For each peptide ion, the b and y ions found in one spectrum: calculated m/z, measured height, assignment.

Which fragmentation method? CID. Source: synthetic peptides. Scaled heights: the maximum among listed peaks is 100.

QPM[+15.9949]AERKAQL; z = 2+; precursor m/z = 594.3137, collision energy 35
260.160 : 20 <y2>
331.198 : 11 <y3>
429.219 : 4 <b7^2+>
459.293 : 15 <y4>
464.737 : 26 <b8^2+>
481.758 : 84 <y8^2+>
528.766 : 98 <b9^2+>
530.284 : 80 <y9^2+>
573.234 : 100 <b5>
615.394 : 62 <y5>
729.335 : 12 <b6>
744.436 : 10 <y6>
815.473 : 7 <y7>
857.430 : 13 <b7>
928.467 : 23 <b8>
962.509 : 10 <y8>

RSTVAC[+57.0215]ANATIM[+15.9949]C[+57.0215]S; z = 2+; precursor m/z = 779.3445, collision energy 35
244.140 : 1 <b2>
266.081 : 15 <y2>
345.188 : 5 <b3>
413.116 : 65 <y3>
444.257 : 19 <b4>
466.224 : 1 <b9^2+>
515.294 : 23 <b5>
526.200 : 18 <y4>
573.290 : 6 <b11^2+>
627.248 : 35 <y5>
646.808 : 12 <b12^2+>
675.324 : 29 <b6>
698.285 : 15 <y6>
726.823 : 31 <b13^2+>
746.361 : 41 <b7>
812.328 : 17 <y7>
860.404 : 22 <b8>
883.365 : 13 <y8>
931.441 : 46 <b9>
1032.489 : 29 <b10>
1043.396 : 16 <y9>
1114.433 : 20 <y10>
1145.573 : 100 <b11>
1213.501 : 2 <y11>
1292.609 : 36 <b12>
1314.549 : 1 <y12>

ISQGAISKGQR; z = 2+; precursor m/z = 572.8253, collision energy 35
175.119 : 3 <y1>
201.123 : 2 <b2>
303.178 : 2 <y2>
329.182 : 4 <b3>
344.709 : 5 <y6^2+>
360.199 : 27 <y3>
386.203 : 2 <b4>
393.229 : 1 <b8^2+>
421.740 : 1 <b9^2+>
457.241 : 13 <b5>
516.283 : 100 <y10^2+>
570.325 : 1 <b6>
575.326 : 45 <y5>
657.357 : 1 <b7>
688.410 : 54 <y6>
759.447 : 19 <y7>
785.452 : 3 <b8>
816.469 : 62 <y8>
842.473 : 1 <b9>
944.527 : 11 <y9>
970.532 : 5 <b10>
1031.559 : 4 <y10>

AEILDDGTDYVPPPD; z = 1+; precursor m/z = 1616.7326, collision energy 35
524.271 : 1 <y5>
542.282 : 1 <b5>
657.309 : 1 <b6>
687.335 : 1 <y6>
802.362 : 1 <y7>
815.378 : 1 <b8>
903.409 : 1 <y8>
930.405 : 2 <b9>
960.431 : 1 <y9>
1075.458 : 6 <y10>
1093.468 : 8 <b10>
1190.485 : 1 <y11>
1192.537 : 100 <b11>
1289.590 : 4 <b12>
1303.569 : 1 <y12>
1386.642 : 1 <b13>
1416.653 : 1 <y13>
1483.695 : 2 <b14>

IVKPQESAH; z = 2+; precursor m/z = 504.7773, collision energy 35
156.077 : 77 <y1>
213.160 : 13 <b2>
222.098 : 1 <y4^2+>
227.114 : 4 <y2>
286.127 : 1 <y5^2+>
314.146 : 4 <y3>
334.654 : 1 <y6^2+>
341.255 : 7 <b3>
348.208 : 2 <b6^2+>
398.701 : 54 <y7^2+>
427.243 : 100 <b8^2+>
438.307 : 9 <b4>
443.188 : 3 <y4>
566.366 : 4 <b5>
571.247 : 2 <y5>
668.300 : 3 <y6>
695.409 : 1 <b6>
782.441 : 1 <b7>
796.395 : 56 <y7>
853.478 : 69 <b8>
895.463 : 1 <y8>

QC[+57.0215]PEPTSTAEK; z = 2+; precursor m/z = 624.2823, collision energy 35
276.155 : 5 <y2>
289.096 : 18 <b2>
347.193 : 6 <y3>
367.190 : 1 <y7^2+>
386.149 : 1 <b3>
448.240 : 3 <y4>
480.238 : 100 <y9^2+>
515.192 : 1 <b4>
535.272 : 8 <y5>
560.253 : 3 <y10^2+>
612.245 : 2 <b5>
636.320 : 2 <y6>
713.292 : 1 <b6>
733.373 : 76 <y7>
800.324 : 1 <b7>
862.415 : 4 <y8>
901.372 : 4 <b8>
959.468 : 79 <y9>
972.409 : 2 <b9>
1101.452 : 4 <b10>
1119.499 : 1 <y10>

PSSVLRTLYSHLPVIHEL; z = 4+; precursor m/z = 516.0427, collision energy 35
185.092 : 2 <b2>
256.147 : 1 <y4^2+>
261.145 : 3 <y2>
272.124 : 2 <b3>
305.682 : 1 <y5^2+>
320.692 : 1 <b6^2+>
354.208 : 57 <y6^2+>
371.193 : 1 <b4>
371.216 : 1 <b7^2+>
398.203 : 6 <y3>
403.221 : 7 <y10^3+>
410.750 : 12 <y7^2+>
414.559 : 60 <b11^3+>
440.915 : 4 <y11^3+>
452.254 : 72 <b12^3+>
474.598 : 3 <y12^3+>
479.279 : 9 <y8^2+>
511.287 : 1 <y4>
522.795 : 1 <y9^2+>
526.631 : 1 <y13^3+>
552.806 : 4 <b10^2+>
555.323 : 2 <b15^3+>
564.326 : 3 <y14^3+>
601.009 : 15 <b16^3+>
604.327 : 3 <y10^2+>
610.356 : 5 <y5>
621.336 : 100 <b11^2+>
640.378 : 4 <b6>
644.023 : 8 <b17^3+>
655.370 : 36 <y17^3+>
677.878 : 48 <b12^2+>
707.409 : 75 <y6>
711.393 : 2 <y12^2+>
726.404 : 1 <b13^2+>
741.425 : 1 <b7>
775.938 : 4 <b14^2+>
789.444 : 3 <y13^2+>
820.493 : 3 <y7>
832.480 : 10 <b15^2+>
854.509 : 1 <b8>
895.520 : 1 <y15^2+>
939.036 : 1 <y16^2+>
1017.573 : 1 <b9>
1044.584 : 1 <y9>
1104.605 : 3 <b10>
1241.664 : 1 <b11>
1354.748 : 1 <b12>

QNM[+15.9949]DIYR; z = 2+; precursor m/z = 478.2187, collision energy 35
175.119 : 9 <y1>
243.109 : 2 <b2>
283.650 : 1 <y4^2+>
338.182 : 100 <y2>
357.168 : 9 <y5^2+>
390.144 : 2 <b3>
414.189 : 5 <y6^2+>
451.266 : 18 <y3>
505.171 : 2 <b4>
566.293 : 22 <y4>
618.255 : 2 <b5>
713.329 : 8 <y5>
781.319 : 2 <b6>
827.372 : 2 <y6>

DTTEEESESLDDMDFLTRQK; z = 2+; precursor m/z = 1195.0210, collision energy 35
431.272 : 4 <y3>
447.172 : 2 <b4>
532.320 : 15 <y4>
576.215 : 5 <b5>
645.404 : 12 <y5>
691.343 : 3 <y11^2+>
705.257 : 12 <b6>
734.859 : 1 <y12^2+>
792.289 : 92 <b7>
792.473 : 92 <y6>
799.380 : 3 <y13^2+>
842.896 : 20 <y14^2+>
907.417 : 35 <y15^2+>
907.500 : 35 <y7>
921.332 : 12 <b8>
971.939 : 24 <y16^2+>
1008.364 : 12 <b9>
1036.460 : 10 <y17^2+>
1038.540 : 77 <y8>
1057.939 : 1 <b18^2+>
1086.984 : 21 <y18^2+>
1121.448 : 9 <b10>
1137.508 : 100 <y19^2+>
1153.567 : 89 <y9>
1236.475 : 7 <b11>
1268.594 : 35 <y10>
1351.502 : 8 <b12>
1381.678 : 18 <y11>
1468.710 : 47 <y12>
1482.542 : 3 <b13>
1597.569 : 21 <b14>
1597.753 : 21 <y13>
1684.785 : 21 <y14>
1744.638 : 3 <b15>
1813.827 : 5 <y15>
1857.722 : 3 <b16>
1942.870 : 3 <y16>
1958.770 : 1 <b17>

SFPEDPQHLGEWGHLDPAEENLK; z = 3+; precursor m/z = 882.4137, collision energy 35
260.197 : 1 <y2>
332.160 : 1 <b3>
374.240 : 2 <y3>
400.711 : 1 <y7^2+>
458.225 : 1 <y8^2+>
461.203 : 2 <b4>
503.282 : 5 <y4>
526.246 : 1 <b9^2+>
554.757 : 1 <b10^2+>
576.230 : 3 <b5>
583.296 : 2 <y10^2+>
611.807 : 5 <y11^2+>
619.278 : 1 <b11^2+>
632.325 : 1 <y5>
673.283 : 1 <b6>
703.362 : 1 <y6>
704.846 : 22 <y12^2+>
712.318 : 2 <b12^2+>
740.828 : 2 <b13^2+>
769.368 : 4 <y13^2+>
797.878 : 20 <y14^2+>
800.415 : 62 <y7>
801.341 : 25 <b7>
809.358 : 14 <b14^2+>
854.420 : 17 <y15^2+>
865.900 : 15 <b15^2+>
915.442 : 21 <y8>
922.950 : 5 <y16^2+>
923.413 : 44 <b16^2+>
938.400 : 3 <b8>
986.979 : 2 <y17^2+>
1007.458 : 2 <b18^2+>
1028.526 : 14 <y9>
1035.506 : 100 <y18^2+>
1051.484 : 4 <b9>
1071.979 : 9 <b19^2+>
1093.019 : 25 <y19^2+>
1108.506 : 2 <b10>
1136.501 : 7 <b20^2+>
1157.540 : 13 <y20^2+>
1165.585 : 2 <y10>
1193.522 : 8 <b21^2+>
1206.067 : 98 <y21^2+>
1222.606 : 2 <y11>
1237.548 : 7 <b11>
1250.064 : 8 <b22^2+>
1279.601 : 1 <y22^2+>
1408.686 : 1 <y12>
1423.628 : 2 <b12>
1480.649 : 2 <b13>
1537.728 : 1 <y13>
1594.750 : 1 <y14>
1617.708 : 1 <b14>
1707.834 : 1 <y15>
1730.792 : 1 <b15>
1844.893 : 1 <y16>
1845.819 : 1 <b16>
1942.872 : 1 <b17>

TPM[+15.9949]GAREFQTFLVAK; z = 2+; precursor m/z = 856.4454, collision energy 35
317.218 : 21 <y3>
346.143 : 1 <b3>
380.176 : 1 <b7^2+>
403.165 : 1 <b4>
430.302 : 18 <y4>
474.202 : 3 <b5>
517.740 : 11 <b9^2+>
541.798 : 3 <y9^2+>
568.264 : 25 <b10^2+>
577.371 : 20 <y5>
630.303 : 10 <b6>
641.798 : 68 <b11^2+>
655.367 : 4 <y11^2+>
678.419 : 16 <y6>
683.878 : 7 <y12^2+>
698.340 : 100 <b12^2+>
747.874 : 29 <b13^2+>
757.395 : 24 <y13^2+>
759.345 : 19 <b7>
783.393 : 25 <b14^2+>
805.922 : 28 <y14^2+>
806.477 : 28 <y7>
906.414 : 13 <b8>
953.545 : 12 <y8>
1034.472 : 28 <b9>
1082.588 : 5 <y9>
1135.520 : 16 <b10>
1238.689 : 7 <y10>
1282.589 : 26 <b11>
1309.726 : 1 <y11>
1366.748 : 6 <y12>
1395.673 : 40 <b12>
1494.741 : 45 <b13>
1565.778 : 19 <b14>